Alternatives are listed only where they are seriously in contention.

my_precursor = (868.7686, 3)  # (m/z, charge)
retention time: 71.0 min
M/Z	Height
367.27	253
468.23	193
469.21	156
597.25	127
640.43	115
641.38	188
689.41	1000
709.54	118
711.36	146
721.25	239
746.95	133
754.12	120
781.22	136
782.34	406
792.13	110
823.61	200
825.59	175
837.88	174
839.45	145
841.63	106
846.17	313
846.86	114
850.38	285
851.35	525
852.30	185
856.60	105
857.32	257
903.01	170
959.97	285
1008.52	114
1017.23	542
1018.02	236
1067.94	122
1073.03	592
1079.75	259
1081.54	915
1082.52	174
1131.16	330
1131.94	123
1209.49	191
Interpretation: ETLVQDNIQWPTGLAVDYHNER[Label:13C(6)] (0.90)
Mods: a heavy SILAC label on R22
Error: +4.9 ppm
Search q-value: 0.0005
Protein match: Prolow-density lipoprotein receptor-related protein 1 (Lrp1, Q91ZX7)
Precursor neutral mass: 2603.284 Da
Ion assignments: 689.41: y12(2+), 782.34: y13(2+), 792.13: y20(3+), 839.45: y6, 846.17: y14(2+), 903.01: y15(2+), 959.97: y16(2+), 1008.52: y17-H2O(2+), 1017.23: y17(2+), 1081.54: y18(2+), 1131.16: y19(2+)

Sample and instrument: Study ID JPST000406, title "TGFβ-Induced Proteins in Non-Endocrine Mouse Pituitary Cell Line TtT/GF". The sample was prepared from Mus musculus. Protease: trypsin. MS/MS acquired on LTQ Orbitrap. Fragment tolerance: 0.5 m/z.